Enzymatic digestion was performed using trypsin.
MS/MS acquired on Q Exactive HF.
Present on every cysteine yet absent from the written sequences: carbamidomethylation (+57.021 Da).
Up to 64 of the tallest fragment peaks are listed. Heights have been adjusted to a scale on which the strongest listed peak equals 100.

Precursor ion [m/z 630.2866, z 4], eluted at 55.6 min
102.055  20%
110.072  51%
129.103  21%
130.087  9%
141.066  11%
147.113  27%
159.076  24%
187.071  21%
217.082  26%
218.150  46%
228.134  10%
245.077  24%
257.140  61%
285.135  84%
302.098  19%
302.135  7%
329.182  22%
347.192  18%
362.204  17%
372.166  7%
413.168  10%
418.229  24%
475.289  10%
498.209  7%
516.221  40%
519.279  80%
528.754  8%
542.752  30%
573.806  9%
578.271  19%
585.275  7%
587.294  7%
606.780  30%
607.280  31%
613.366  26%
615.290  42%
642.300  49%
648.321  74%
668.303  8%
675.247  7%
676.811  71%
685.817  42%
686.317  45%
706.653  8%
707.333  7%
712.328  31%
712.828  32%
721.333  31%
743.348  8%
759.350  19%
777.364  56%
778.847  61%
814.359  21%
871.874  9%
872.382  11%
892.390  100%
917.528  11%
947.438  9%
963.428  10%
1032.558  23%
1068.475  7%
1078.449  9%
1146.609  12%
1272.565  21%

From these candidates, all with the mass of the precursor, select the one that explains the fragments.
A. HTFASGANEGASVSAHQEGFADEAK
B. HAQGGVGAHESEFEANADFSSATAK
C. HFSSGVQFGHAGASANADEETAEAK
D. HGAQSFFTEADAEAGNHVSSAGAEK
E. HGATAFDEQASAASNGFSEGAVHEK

Option C, HFSSGVQFGHAGASANADEETAEAK. Count the b and y ions that match: 6 for A, 2 for B, 22 for C, 4 for D and 2 for E.

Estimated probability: 99%
Explained peaks: 892.390: y8+ | 285.135: b2+ | 519.279: y5+ | 648.321: y6+ | 676.811: b14-H2O++ | 257.140: a2+ | 777.364: y7+ | 110.072: immonium H | 642.300: b13++ | 218.150: y2+ | 686.317: b14++ isotope | 685.817: b14++ | 615.290: b6+ | 516.221: b5+ | 712.828: b15-NH3++ | 607.280: b12++ isotope | 712.328: b15-H2O++ | 721.333: b15++ | 606.780: b12++ | 542.752: b10++ | 147.113: y1+ | 217.082: int DE-CO | 418.229: y4+ | 245.077: int DE | 159.076: int AS | 329.182: y3-H2O+ | 187.071: int AD | 129.103: y1-H2O+ | 102.055: immonium E | 578.271: b11++ | 759.350: y7-H2O+ | 347.192: y3+ | 141.066: int AS-H2O | 963.428: y9+ | 228.134: int VQ | 130.087: y1-NH3+ | 947.438: b9+ | 743.348: b7+ | 668.303: y20+++ | 587.294: a6+ | 498.209: b5-H2O+ | 372.166: b3+ | 302.135: int ETA